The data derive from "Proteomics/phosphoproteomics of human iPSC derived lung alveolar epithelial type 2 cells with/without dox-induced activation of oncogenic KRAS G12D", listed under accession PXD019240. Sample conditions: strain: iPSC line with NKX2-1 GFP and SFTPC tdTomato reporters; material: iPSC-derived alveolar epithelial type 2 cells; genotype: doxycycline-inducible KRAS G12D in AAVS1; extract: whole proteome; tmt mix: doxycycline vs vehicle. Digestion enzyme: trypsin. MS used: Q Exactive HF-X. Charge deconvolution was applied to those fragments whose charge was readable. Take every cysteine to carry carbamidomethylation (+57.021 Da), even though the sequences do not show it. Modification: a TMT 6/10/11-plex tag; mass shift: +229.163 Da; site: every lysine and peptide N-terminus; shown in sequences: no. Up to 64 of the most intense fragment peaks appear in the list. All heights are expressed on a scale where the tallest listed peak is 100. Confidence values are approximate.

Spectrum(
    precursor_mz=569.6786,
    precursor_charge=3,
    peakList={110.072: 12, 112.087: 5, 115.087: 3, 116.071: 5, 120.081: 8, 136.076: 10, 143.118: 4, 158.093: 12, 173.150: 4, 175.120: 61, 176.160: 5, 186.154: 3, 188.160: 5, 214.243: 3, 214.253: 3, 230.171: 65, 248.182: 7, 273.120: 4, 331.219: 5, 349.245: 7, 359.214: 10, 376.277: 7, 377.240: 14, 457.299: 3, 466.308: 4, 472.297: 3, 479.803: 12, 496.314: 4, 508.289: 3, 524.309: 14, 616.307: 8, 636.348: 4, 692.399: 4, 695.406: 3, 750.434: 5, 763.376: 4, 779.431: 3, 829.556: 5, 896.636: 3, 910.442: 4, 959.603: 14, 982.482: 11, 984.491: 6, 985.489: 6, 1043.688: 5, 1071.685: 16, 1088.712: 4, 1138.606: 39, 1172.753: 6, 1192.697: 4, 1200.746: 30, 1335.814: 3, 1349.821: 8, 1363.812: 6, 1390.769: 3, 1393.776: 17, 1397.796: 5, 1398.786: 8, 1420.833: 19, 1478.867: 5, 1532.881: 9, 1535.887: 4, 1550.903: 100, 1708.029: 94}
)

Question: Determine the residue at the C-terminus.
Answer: Arginine, symbol R.

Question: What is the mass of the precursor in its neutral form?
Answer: 1706.014 Da, the result of (m/z minus 1.00728) times 3.

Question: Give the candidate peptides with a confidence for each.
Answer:
1. ELKEIQYGIR, 0.99

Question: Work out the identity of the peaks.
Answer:
* 112.087 = immonium R-NH3
* 136.076 = immonium Y
* 158.093 = y1-NH3
* 175.120 = y1
* 230.171 = tag ion
* 331.219 = a1
* 359.214 = b1
* 472.297 = b2
* 479.803 = b4++
* 508.289 = y4
* 636.348 = y5
* 829.556 = b3
* 1043.688 = a5
* 1071.685 = b5